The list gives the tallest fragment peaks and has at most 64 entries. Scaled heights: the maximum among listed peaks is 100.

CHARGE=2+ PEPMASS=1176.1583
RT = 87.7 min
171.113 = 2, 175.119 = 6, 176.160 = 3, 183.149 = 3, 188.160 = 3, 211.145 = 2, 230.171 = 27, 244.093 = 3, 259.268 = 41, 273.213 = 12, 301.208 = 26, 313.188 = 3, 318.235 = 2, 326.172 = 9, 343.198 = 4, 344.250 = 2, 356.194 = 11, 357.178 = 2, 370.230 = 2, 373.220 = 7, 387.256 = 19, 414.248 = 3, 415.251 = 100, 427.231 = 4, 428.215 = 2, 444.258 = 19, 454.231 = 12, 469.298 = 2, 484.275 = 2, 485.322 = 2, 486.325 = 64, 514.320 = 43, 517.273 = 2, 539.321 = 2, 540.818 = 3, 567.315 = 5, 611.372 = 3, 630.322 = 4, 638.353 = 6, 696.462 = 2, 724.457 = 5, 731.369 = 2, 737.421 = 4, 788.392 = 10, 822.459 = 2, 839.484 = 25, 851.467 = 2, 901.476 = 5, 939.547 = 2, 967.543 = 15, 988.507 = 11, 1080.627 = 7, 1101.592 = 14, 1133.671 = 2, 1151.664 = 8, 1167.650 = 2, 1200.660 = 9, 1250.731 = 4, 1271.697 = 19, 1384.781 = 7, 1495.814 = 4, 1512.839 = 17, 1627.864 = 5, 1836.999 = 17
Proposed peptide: (+229.16)-ANVPLDQIAVLSIGTGEAPTR
Certainty: high
Error: -1.6 ppm; Intensity explained: 86%; Bonds covered: 18 of 20; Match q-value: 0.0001; Species: Bacillus subtilis; Observed mass: 2350.302 Da
Fragment assignments: 171.113 is internal-AV, 175.119 is y1, 183.149 is internal-PL-CO, 211.145 is internal-PL, 230.171 is whole tag, 244.093 is internal-DQ, 273.213 is a1, 301.208 is b1, 313.188 is internal-QIA, 326.172 is internal-PLD, 356.194 is y3-NH3, 357.178 is internal-LDQ, 373.220 is y3, 387.256 is a2, 415.251 is b2, 427.231 is y4-NH3, 428.215 is internal-DQIA, 444.258 is y4, 454.231 is internal-PLDQ, 486.325 is a3, 514.320 is b3, 567.315 is internal-PLDQI, 611.372 is b4, 630.322 is y6, 638.353 is internal-PLDQIA, 696.462 is a5, 724.457 is b5, 731.369 is y7, 788.392 is y8, 822.459 is b6-NH3, 839.484 is b6, 901.476 is y9, 939.547 is a7, 967.543 is b7, 988.507 is y10, 1080.627 is b8, 1101.592 is y11, 1151.664 is b9, 1167.650 is precursor-NH3^2+, 1200.660 is y12, 1250.731 is b10, 1271.697 is y13, 1384.781 is y14, 1495.814 is y15-NH3, 1512.839 is y15, 1627.864 is y16

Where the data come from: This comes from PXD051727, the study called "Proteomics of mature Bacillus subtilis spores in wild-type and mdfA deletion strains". Sampled organism(s): Bacillus subtilis PY79. Sample conditions: strain: PY79; material: mature spores; extract: high pH reversed-phase peptide fraction; fraction: 5. Protein cleavage by trypsin. The instrument in this experiment was Orbitrap Fusion.